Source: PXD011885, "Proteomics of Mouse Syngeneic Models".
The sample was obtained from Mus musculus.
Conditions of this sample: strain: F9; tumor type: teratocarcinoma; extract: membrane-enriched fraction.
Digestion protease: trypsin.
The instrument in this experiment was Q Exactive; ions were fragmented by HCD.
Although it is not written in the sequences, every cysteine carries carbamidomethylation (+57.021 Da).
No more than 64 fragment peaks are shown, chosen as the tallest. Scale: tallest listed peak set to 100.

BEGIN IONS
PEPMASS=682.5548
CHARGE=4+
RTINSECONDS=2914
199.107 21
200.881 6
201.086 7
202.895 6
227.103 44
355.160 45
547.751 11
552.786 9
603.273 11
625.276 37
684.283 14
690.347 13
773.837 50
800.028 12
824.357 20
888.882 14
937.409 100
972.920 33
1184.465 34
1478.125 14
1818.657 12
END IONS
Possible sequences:
  EAEPEQVAPETPEDRDEDEREEK 0.90
Error: +4.0 ppm | Bond coverage: 10 of 22 | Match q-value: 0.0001 | From protein: DNA (cytosine-5)-methyltransferase 1 (Dnmt1, P13864) | Residues: 298-320 | Neutral mass: 2726.190 Da | Order not fixed by the main ion series: E1-A2, P4-Q6, P12-D14, R15-D18, E19-K23
Peak identities: 690.347 [y(5)], 603.273 [y(9)^2+], 773.837 [y(12)^2+ +PED], 824.357 [y(13)^2+ +T], 888.882 [y(14)^2+ +E], 937.409 [y(15)^2+ +P], 625.276 [y(15)^3+], 972.920 [y(16)^2+ +A], 800.028 [y(20)^3+], 201.086 [b(2) +EA], 684.283 [b(6)], 199.107 [int. TP], 227.103 [int. EP], 355.160 [int. PEQ]